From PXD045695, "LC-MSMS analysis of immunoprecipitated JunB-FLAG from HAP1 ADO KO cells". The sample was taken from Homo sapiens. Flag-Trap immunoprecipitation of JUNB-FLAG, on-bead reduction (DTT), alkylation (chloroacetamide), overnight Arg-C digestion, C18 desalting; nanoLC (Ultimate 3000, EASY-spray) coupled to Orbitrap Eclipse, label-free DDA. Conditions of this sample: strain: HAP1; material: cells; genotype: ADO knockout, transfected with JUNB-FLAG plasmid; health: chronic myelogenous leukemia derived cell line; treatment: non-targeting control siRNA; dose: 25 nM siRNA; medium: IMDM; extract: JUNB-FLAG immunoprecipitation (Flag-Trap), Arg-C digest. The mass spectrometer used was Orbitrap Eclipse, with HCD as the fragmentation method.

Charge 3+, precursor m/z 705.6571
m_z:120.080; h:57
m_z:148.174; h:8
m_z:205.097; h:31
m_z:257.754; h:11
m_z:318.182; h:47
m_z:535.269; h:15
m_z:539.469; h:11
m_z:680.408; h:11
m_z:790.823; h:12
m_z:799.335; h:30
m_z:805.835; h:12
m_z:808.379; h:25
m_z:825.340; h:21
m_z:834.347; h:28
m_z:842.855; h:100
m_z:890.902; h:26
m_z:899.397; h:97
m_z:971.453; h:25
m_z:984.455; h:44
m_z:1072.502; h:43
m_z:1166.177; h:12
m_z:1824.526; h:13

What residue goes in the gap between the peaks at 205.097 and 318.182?
Gap 113.085: leucine or isoleucine (L/I), residue mass 113.084.

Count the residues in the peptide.
17 residues long.

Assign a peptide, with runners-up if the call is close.
1. FGILSNC(cam)NHTYC(cam)LSC(cam)IR	0.99

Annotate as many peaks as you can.
y4 = 535.269, y6 = 808.379, y7 = 971.453, y8 = 1072.502, y12²⁺ = 799.335, y13²⁺ = 842.855, y14²⁺ = 899.397, y16²⁺ = 984.455, b2 = 205.097, b3 = 318.182, y12-NH3²⁺ = 790.823, y13-NH3²⁺ = 834.347, imm F = 120.080

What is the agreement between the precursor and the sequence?
Calc. m/z 705.6571, error -0.1 ppm.